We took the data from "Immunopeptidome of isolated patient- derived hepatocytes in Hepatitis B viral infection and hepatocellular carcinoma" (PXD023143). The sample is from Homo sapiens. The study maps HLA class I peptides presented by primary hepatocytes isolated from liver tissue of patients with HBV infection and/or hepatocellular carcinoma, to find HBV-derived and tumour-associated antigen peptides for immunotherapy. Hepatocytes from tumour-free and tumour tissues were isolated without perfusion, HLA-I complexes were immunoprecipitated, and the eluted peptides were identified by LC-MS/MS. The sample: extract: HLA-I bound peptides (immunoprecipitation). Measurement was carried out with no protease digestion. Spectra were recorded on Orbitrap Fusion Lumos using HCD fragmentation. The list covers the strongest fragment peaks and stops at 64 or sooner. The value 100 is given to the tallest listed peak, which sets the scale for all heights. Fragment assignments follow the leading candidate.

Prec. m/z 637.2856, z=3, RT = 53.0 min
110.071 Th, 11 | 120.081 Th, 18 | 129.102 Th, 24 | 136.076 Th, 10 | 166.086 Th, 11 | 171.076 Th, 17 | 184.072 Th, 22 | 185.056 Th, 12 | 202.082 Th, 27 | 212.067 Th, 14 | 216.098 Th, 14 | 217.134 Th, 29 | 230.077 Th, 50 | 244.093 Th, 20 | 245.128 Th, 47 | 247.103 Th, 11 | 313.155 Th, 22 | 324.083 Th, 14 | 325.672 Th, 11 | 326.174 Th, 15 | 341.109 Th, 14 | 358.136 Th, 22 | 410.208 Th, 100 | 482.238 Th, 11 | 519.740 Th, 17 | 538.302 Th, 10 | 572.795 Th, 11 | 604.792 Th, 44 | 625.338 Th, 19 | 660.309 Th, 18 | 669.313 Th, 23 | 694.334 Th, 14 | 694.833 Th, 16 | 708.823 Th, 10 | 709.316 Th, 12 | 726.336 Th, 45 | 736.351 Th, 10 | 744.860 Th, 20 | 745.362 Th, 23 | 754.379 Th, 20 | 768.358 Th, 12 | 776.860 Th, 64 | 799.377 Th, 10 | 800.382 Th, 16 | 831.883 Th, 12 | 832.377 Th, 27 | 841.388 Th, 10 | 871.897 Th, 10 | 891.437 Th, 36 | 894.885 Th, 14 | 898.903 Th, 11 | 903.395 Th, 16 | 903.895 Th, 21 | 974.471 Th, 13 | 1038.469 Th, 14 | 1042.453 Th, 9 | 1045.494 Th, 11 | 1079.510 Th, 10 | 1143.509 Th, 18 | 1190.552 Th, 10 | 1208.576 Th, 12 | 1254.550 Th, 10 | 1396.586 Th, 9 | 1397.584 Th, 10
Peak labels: imm(H) (110.07) | imm(F) (120.08) | y1 (166.09) | a2 (202.08) | b2-H2O (212.07) | int TN (216.10) | int PF-CO (217.13) | b2 (230.08) | int DQ (244.09) | int PF (245.13) | y2 (313.16) | b3-NH3 (341.11) | b3 (358.14) | y3 (410.21) | int HESK (482.24) | y8^2+ (519.74) | y4 (538.30) | y10-CH4SO^2+ (572.80) | y10^2+ (604.79) | y5 (625.34) | y11-H2O^2+ (660.31) | y11^2+ (669.31) | y12-CH4SO^2+ (694.33) | y12-CH4SO^2+ M+1 (694.83) | y12^2+ (726.34) | y13-CH4SO^2+ (744.86) | y13-CH4SO^2+ M+1 (745.36) | y6 (754.38) | y13^2+ (776.86) | y14-H2O^2+ (831.88) | y14-NH3^2+ (832.38) | y7 (891.44) | y8-CH4SO (974.47) | y8 (1038.47) | y10 (1208.58)
Proposed peptide: NDQTNEGIM[Oxidation]HESKPFF (almost certain)
Modified residues: oxidation on M9; Chemical formula: C82H120N22O29S; Calculated monoisotopic mass: 1908.8312 Da; Bond coverage: 13 of 15; Source protein: Carbamoyl-phosphate synthase [ammonia], mitochondrial (CPS1, P31327); Protein positions: 357-372; Residues whose order the peaks leave open: N1-D2, G7-I8